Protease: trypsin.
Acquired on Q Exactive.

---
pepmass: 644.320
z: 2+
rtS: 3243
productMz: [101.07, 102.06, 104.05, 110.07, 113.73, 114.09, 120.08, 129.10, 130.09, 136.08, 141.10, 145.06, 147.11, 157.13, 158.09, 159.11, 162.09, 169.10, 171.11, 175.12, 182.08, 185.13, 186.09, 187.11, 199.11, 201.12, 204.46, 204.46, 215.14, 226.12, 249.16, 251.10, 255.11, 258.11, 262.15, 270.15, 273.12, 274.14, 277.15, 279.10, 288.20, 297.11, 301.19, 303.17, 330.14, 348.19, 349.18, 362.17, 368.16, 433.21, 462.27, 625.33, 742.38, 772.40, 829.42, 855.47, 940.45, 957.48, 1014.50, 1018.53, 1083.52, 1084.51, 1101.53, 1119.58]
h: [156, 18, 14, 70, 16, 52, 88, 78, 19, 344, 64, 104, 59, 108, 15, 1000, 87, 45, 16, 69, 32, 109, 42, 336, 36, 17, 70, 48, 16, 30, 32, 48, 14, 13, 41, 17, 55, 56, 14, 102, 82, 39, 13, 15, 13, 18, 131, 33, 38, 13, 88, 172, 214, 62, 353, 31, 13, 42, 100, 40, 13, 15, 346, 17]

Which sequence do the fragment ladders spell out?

Precursor record: m/z 644.320 | charge 2+ | neutral mass 1286.625 Da.

y-ion ladder, read starting at the C-terminus, from H2O plus a proton (19.018):
y1 175.12: +156.10 = R
y2 262.15: +87.03 = S
y3 349.18: +87.03 = S
y4 462.27: +113.09 = L/I
y5 625.33: +163.06 = Y
y6 772.40: +147.07 = F
y7 829.42: +57.02 = G
y8 957.48: +128.06 = Q
y9 1014.50: +57.02 = G
y10 1101.53: +87.03 = S
Gap between the last y ion and the whole peptide (MH+): 186.10 = a gap, perhaps S + V

We read the b series from the N-terminus, starting from a proton (1.007):
b2 187.11: +186.10 = a gap, perhaps S + V
b3 274.14: +87.03 = S

Sequence with mass gaps: {186.10}SGQGFYLSSR. Read L as L or I.

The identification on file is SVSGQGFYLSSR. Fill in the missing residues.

SV accounts for the 186.10 gap (calc. 186.100).
Calculated mass 1286.626 Da; observed 1286.625 Da.

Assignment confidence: very high
Annotation:
m/z 101.07: immonium Q
m/z 120.08: immonium F
m/z 136.08: immonium Y
m/z 145.06: SG internal
m/z 158.09: y1-NH3
m/z 159.11: a2
m/z 169.10: b2-H2O
m/z 175.12: y1
m/z 186.09: GQ internal
m/z 187.11: b2
m/z 201.12: LS internal
m/z 249.16: YL-CO internal
m/z 255.11: SGQ-H2O internal
m/z 262.15: y2
m/z 273.12: SGQ internal
m/z 274.14: b3
m/z 277.15: YL internal
m/z 330.14: SGQG internal
m/z 349.18: y3
m/z 368.16: GFY internal
m/z 462.27: y4
m/z 625.33: y5
m/z 772.40: y6
m/z 829.42: y7
m/z 940.45: y8-NH3
m/z 957.48: y8
m/z 1014.50: y9
m/z 1083.52: y10-H2O
m/z 1084.51: y10-NH3
m/z 1101.53: y10